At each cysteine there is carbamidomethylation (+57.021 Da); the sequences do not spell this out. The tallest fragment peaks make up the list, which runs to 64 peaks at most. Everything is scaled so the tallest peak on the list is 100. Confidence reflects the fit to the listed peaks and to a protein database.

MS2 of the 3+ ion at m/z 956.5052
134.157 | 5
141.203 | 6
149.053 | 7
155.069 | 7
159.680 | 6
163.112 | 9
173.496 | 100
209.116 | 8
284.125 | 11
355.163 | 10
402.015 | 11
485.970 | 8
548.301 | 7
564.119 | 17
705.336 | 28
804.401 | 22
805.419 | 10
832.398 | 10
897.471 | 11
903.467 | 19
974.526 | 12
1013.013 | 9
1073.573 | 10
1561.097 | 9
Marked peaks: [(705.336, "y7"), (804.401, "y8 +V"), (903.467, "y9 +V"), (1073.573, "y11 +VA"), (284.125, "b3 +GEP"), (355.163, "internal-PEGA")]
Suggested sequence: GEPPTLNGITFSIPEGALVAVVGQVGCGK (0.60)

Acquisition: The sample under study is from Mus musculus. The proteins were cleaved with trypsin. Instrument = Orbitrap Fusion Lumos; fragmentation = HCD.